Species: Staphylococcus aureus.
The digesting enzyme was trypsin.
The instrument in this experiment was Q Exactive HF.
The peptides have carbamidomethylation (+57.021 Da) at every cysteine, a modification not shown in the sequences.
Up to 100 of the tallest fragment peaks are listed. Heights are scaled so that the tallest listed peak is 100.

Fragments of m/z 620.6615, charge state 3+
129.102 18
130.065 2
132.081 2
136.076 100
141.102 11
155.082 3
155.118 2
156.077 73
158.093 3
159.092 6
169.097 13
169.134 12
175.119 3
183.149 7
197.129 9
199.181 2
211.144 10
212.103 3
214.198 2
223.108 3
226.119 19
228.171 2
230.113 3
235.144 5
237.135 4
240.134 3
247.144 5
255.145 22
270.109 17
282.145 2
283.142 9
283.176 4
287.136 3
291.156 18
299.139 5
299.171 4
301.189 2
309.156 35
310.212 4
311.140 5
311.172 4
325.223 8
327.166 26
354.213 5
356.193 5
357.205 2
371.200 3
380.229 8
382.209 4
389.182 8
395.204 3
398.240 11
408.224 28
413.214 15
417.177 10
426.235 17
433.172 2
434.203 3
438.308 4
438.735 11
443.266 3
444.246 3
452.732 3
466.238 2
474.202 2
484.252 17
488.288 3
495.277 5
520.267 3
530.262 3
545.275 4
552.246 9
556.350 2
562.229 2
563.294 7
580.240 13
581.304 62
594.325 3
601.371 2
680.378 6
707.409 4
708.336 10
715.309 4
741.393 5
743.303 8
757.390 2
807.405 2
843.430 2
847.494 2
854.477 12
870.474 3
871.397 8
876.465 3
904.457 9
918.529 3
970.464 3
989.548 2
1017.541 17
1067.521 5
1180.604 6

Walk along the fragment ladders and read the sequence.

The precursor is at m/z 620.6615, its charge is 3+, and its neutral mass is 1858.963 Da.

y-ion ladder, read starting at the C-terminus, from H2O plus a proton (19.018):
y1 156.077: +137.059 = H
y2 255.145: +99.068 = V
y3 356.193: +101.048 = T
y4 413.214: +57.021 = G
y5 484.252: +71.038 = A
y6 581.304: +97.052 = P
y7 680.378: +99.074 = V
y8 843.430: +163.052 = Y
Interval from the last y ion to the full peptide (MH+): 1016.54 = a gap of unknown composition

For the b series, read from the N-terminus and start from a proton (1.007):
b2 211.144: +210.137 = a gap consistent with L/I + P
b3 310.212: +99.068 = V
b4 438.308: +128.096 = K
b 707.409: +269.101 = a gap of unknown composition
b 854.477: +147.068 = F
b 1017.541: +163.064 = Y
b 1180.604: +163.063 = Y

Together the steps give [gap 210.137]VK[gap 269.101]FYYVPAGTVH, with each open stretch written as its mass.

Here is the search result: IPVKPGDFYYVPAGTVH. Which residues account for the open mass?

210.137 = IP (calculated 210.137)
269.101 = PGD (calculated 269.101)
Peptide mass: 1858.962 Da (calculated).

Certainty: very high, 99%
Assigned peaks:
mz,ion
136.076,Y immonium
141.102,PA-CO internal
155.082,PG internal
156.077,y1
169.097,PA internal
169.134,PV-CO internal
183.149,a2
197.129,PV internal
211.144,b2
212.103,AGT-H2O internal
226.119,PAG internal
228.171,VK internal
230.113,AGT internal
237.135,y2-H2O
255.145,y2
270.109,PGD internal
283.142,FY-CO internal
283.176,KPG internal
291.156,y6^2+
310.212,b3
311.140,FY internal
325.223,PVK internal
327.166,PAGT internal
356.193,y3
395.204,y4-H2O
413.214,y4
417.177,PGDF internal
426.235,PAGTV internal
438.308,b4
466.238,y5-H2O
474.202,FYY internal
484.252,y5
563.294,y6-H2O
580.240,PGDFY internal
581.304,y6
594.325,PVKPGD internal
680.378,y7
707.409,b7
743.303,PGDFYY internal
843.430,y8
854.477,b8
989.548,a9
1017.541,b9
1180.604,b10